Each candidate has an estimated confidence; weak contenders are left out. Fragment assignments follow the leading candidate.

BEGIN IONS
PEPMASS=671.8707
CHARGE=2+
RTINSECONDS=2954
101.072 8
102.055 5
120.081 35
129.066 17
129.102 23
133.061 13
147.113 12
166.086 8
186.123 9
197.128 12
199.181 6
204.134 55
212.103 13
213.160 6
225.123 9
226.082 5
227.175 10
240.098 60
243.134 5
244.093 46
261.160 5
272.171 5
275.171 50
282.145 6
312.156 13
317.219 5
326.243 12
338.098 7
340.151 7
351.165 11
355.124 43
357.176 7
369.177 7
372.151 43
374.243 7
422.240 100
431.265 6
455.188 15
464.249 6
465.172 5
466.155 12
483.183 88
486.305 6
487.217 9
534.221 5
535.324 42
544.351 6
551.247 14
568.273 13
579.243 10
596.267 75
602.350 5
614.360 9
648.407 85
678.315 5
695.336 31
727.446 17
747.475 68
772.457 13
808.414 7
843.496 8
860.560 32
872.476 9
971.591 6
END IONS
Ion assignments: 147.11 is y1 | 204.13 is y2 | 275.17 is y3 | 422.24 is y4 | 535.32 is y5 | 648.41 is y6 | 747.48 is y7 | 374.24 is y7^2+ | 860.56 is y8 | 240.10 is b2 | 355.12 is b3 | 483.18 is b4 | 596.27 is b5 | 695.34 is b6 | 808.41 is b7 | 129.10 is y1-H2O | 186.12 is y2-H2O | 971.59 is y9-NH3 | 338.10 is b3-NH3 | 465.17 is b4-H2O | 466.16 is b4-NH3 | 579.24 is b5-NH3 | 678.32 is b6-NH3 | 212.10 is a2 | 455.19 is a4 | 568.27 is a5 | 129.07 is internal-AG | 199.18 is internal-LI-CO | 213.16 is internal-LV | 227.18 is internal-LI | 244.09 is internal-QD | 261.16 is internal-IF | 326.24 is internal-LVL | 357.18 is internal-DQL | 372.15 is internal-QDQ | 101.07 is immonium Q | 120.08 is immonium F
Proposed sequence: (-17.03)-QQDQLVLIFAGK (confident)
Mods: cyclisation to pyroglutamate on the N-terminus; Calculated mass: 1341.7293 Da; Precursor mass error: -1.8 ppm; Explained intensity: 83%; Protein match: Ubiquilin-4 (UBQLN4, Q9NRR5); Protein positions: 48-59; Species: Homo sapiens; Stretches of unproven order: Q1-Q2

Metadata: Sample organism: Homo sapiens. Recorded for this sample: run type: fraction series; strain: Hep3B; material: cells; health: hepatocellular carcinoma; method: Q Exactive, data-dependent LC-MS/MS; fraction: fraction 13. The method of fragmentation was HCD.